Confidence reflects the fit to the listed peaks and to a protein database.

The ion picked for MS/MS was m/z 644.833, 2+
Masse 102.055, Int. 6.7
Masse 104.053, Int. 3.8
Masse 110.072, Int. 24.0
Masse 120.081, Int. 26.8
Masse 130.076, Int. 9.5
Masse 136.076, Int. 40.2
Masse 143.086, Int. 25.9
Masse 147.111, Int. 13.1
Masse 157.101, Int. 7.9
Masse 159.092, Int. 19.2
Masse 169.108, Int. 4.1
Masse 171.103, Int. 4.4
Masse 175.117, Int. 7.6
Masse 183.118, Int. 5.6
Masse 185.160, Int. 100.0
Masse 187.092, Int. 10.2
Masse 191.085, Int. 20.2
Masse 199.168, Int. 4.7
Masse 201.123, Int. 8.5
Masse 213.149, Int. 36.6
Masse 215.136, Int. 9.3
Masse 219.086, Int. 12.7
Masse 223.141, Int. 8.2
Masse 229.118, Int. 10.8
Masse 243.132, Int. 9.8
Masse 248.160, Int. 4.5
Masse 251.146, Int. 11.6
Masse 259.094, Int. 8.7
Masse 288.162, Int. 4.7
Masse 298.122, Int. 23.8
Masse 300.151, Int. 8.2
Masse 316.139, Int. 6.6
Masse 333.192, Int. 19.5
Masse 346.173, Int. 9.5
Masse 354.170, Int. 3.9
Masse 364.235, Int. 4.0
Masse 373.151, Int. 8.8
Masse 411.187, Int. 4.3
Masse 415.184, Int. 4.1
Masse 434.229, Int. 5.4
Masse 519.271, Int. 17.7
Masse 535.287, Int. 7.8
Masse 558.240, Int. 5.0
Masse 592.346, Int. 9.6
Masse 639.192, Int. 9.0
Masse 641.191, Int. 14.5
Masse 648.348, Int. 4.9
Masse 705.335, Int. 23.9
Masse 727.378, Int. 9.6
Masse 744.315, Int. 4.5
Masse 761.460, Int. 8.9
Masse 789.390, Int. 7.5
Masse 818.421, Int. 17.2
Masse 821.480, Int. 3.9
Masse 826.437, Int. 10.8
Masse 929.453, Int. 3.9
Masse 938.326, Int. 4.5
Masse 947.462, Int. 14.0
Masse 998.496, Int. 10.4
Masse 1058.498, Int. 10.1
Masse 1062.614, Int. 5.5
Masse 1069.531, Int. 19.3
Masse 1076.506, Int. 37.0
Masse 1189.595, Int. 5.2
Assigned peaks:
102.055,imm. E
147.111,y1
159.092,imm. W
333.192,y2
373.151,int GEW
519.271,y3
705.335,y5
818.421,y6
929.453,y7-H2O
947.462,y7
1058.498,y8-H2O
1076.506,y8
1189.595,y9
Top candidate: VIEELGEWWK
Certainty: 99%
Mods: none; Formula: C62H89N13O17; Cleavages seen: 8 of 9; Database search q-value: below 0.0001; Residues the ladder does not order: G6-E7

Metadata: This sample is of Gallus gallus origin. The sample: strain: specific-pathogen-free White Leghorn; material: spleen; time: 4 days post-infection. Digestion protease: trypsin. Acquisition was done on Q Exactive.